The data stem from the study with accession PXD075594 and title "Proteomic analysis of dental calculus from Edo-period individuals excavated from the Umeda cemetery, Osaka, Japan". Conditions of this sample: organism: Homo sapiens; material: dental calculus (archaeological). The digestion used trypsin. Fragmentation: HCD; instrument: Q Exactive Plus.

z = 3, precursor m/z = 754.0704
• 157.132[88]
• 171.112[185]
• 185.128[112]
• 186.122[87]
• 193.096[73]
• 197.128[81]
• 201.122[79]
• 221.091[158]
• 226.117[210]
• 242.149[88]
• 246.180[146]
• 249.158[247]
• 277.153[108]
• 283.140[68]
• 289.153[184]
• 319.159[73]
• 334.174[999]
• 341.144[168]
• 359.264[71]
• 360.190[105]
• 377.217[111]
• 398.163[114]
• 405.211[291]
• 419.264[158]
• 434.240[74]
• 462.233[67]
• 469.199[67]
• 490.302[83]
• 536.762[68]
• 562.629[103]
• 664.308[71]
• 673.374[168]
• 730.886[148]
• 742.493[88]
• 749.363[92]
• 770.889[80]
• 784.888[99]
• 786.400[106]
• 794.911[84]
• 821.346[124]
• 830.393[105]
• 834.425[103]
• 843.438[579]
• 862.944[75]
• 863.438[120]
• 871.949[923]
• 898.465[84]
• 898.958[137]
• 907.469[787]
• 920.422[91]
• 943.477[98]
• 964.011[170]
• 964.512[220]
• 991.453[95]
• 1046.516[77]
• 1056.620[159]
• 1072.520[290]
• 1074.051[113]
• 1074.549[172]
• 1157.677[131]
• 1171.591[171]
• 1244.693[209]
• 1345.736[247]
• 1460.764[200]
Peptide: IGYLAGPQDTSTGQERLNLVK
Match confidence: confident
Modifications: none
Explained intensity: 73%
Bonds covered: 14 of 20
Annotation: 157.132 is int LA-CO, 171.112 is b2+, 185.128 is int LA, 193.096 is int GY-CO, 221.091 is int GY, 226.117 is int PQ, 242.149 is int LAG, 246.180 is y2+, 249.158 is int YL-CO, 277.153 is int YL, 283.140 is int GPQ, 334.174 is b3+, 341.144 is int PQD, 359.264 is y3+, 398.163 is int GPQD, 405.211 is int GYLA, 673.374 is y12++, 730.886 is y13++, 742.493 is y6+, 786.400 is y14-NH3++, 794.911 is y14++, 843.438 is y15++, 862.944 is y16-H2O++, 863.438 is y16-NH3++, 871.949 is y16++, 898.465 is y17-H2O++, 898.958 is y17-NH3++, 907.469 is y17++, 964.011 is y18++, 964.512 is y18++ isotope, 1056.620 is y9+, 1074.051 is y20++, 1074.549 is y20++ isotope, 1244.693 is y11+, 1345.736 is y12+, 1460.764 is y13+